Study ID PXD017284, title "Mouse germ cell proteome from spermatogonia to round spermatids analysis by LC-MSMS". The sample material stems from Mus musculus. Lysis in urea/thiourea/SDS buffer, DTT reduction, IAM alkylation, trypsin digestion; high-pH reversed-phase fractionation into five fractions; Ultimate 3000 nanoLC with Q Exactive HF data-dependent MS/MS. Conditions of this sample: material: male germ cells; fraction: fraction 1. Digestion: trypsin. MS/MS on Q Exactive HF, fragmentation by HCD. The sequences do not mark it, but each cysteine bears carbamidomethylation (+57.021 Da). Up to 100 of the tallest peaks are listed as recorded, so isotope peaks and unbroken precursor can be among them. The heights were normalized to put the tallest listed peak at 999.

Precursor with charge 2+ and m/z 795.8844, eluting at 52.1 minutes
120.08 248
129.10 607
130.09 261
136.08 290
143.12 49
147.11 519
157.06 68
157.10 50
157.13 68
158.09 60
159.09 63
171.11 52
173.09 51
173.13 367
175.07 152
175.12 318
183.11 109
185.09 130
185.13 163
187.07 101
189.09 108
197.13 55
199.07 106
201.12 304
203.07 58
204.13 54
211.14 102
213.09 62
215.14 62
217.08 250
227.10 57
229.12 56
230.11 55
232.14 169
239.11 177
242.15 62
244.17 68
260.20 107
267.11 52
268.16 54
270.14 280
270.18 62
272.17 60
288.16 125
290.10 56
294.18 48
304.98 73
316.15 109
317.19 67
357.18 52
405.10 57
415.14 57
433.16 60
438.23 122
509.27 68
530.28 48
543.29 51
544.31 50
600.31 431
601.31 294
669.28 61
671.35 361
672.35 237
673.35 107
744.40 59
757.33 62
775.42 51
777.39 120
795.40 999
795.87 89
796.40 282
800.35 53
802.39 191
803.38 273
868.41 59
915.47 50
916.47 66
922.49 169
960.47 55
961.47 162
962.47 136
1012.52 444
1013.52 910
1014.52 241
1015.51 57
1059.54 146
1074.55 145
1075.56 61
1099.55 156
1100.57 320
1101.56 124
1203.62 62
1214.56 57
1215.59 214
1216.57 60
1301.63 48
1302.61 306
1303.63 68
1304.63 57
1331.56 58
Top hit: SESEVHFDVETAIK - 0.99
Formula: C69H107N17O26; Calculated mass: 1589.7573 Da; Mass error: -1.9 ppm; Explained intensity: 19%; Cleavages seen: 7 of 13; Protein match: Vacuolar protein sorting-associated protein 11 homolog (Vps11, Q91W86); Precursor neutral mass: 1589.754 Da; Order not fixed by the main ion series: S1-E2, S3-E4, D8-A12
Peaks accounted for:
120.08 imm. F
129.10 y1-H2O
130.09 y1-NH3
147.11 y1
189.09 a2
199.07 b2-H2O
217.08 b2
260.20 y2
415.14 b4-H2O
433.16 b4
530.28 y9 2+
669.28 b6
775.42 y7
922.49 y8
1059.54 y9
1331.56 b12